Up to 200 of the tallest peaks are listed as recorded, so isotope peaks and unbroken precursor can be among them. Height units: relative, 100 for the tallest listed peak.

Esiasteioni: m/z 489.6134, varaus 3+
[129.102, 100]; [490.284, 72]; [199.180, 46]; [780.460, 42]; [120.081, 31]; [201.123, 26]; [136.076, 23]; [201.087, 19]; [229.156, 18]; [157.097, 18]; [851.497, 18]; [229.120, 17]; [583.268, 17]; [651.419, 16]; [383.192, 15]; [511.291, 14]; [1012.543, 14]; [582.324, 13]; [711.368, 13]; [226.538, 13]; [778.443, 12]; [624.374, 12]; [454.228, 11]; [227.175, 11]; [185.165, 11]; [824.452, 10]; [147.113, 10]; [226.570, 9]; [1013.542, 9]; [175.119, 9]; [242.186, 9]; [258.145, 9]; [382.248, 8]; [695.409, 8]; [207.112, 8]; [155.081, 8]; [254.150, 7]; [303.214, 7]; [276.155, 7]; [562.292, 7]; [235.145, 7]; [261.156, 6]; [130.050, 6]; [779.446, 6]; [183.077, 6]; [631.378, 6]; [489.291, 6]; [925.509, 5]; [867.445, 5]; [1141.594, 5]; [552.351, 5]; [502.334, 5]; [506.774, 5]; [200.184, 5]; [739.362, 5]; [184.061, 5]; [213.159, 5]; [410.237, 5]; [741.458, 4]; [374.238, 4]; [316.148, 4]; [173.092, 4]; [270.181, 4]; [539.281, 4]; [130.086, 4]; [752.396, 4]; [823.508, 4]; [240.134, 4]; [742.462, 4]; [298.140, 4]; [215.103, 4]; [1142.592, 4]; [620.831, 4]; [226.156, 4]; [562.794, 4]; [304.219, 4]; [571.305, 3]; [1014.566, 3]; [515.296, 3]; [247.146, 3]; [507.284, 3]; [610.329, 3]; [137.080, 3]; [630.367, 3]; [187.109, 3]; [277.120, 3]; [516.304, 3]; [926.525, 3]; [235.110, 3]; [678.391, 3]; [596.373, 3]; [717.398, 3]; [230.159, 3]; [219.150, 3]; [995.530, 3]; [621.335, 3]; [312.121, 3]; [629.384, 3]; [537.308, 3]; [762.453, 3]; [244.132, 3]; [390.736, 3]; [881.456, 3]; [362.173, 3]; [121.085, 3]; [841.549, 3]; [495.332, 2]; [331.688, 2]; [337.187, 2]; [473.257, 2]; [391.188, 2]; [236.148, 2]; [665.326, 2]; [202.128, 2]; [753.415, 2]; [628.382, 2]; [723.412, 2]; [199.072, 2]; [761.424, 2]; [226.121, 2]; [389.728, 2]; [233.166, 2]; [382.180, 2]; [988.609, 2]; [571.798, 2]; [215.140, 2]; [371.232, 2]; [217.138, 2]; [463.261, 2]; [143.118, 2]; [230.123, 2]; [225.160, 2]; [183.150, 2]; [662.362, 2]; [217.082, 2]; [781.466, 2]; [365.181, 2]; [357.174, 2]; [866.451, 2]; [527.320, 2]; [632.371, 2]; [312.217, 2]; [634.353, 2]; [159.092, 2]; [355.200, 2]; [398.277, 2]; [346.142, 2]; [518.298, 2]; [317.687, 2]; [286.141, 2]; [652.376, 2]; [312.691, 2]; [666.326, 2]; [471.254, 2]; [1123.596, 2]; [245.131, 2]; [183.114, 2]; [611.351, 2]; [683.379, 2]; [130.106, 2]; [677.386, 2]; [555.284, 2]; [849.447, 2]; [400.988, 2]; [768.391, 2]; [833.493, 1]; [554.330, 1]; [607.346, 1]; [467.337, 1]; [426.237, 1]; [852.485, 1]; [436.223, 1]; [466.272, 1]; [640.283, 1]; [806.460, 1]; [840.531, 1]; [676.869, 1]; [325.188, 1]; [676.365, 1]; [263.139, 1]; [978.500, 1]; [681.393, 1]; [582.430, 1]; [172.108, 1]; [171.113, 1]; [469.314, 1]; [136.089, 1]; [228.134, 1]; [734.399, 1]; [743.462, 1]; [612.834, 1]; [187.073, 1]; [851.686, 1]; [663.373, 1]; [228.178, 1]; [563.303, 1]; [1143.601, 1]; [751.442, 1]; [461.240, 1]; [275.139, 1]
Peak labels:
| m/z | ion |
|---|---|
| 147.113 | y1 |
| 261.156 | y2 |
| 374.238 | y3 |
| 502.334 | y4 |
| 631.378 | y5 |
| 778.443 | y6 |
| 389.728 | y6^2 |
| 925.509 | y7 |
| 463.261 | y7^2 |
| 1012.543 | y8 |
| 506.774 | y8^2 |
| 1141.594 | y9 |
| 620.831 | y10^2 |
| 227.175 | b2 |
| 129.102 | y1-H2O |
| 130.086 | y1-NH3 |
| 244.132 | y2-NH3 |
| 761.424 | y6-NH3 |
| 995.530 | y8-NH3 |
| 562.292 | y9-H2O^2 |
| 199.180 | a2 |
| 298.140 | internal VES-H2O |
| 316.148 | internal VES |
| 518.298 | internal FEKL |
| 120.081 | F immonium |
| 121.085 | F immonium+i |
| 130.106 | y1-H2O+i |
| 200.184 | a2+i |
| 228.178 | b2+i |
| 562.794 | y9-H2O^2+i |
| 621.335 | y10^2+i |
| 779.446 | y6+i |
| 1013.542 | y8+i |
| 1142.592 | y9+i |
| 1143.601 | y9+2i |
Candidate: LIVESFFEKLNK, probability 99%
Formula: C70H111N15O19
Share of listed intensity explained: 29%
Bond coverage: 10 of 11
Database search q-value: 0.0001
From protein: Thiamine thiazole synthase (thi4, H9UB76)
Residues: 10-21
Organism: Fervidobacterium pennivorans

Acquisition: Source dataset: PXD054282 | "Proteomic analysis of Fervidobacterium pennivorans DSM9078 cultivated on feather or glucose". This one is from Fervidobacterium pennivorans DSM 9078. The sample: strain: DSM 9078; genome: CP003260. The proteins underwent trypsin digestion. Recorded on Orbitrap Exploris 480.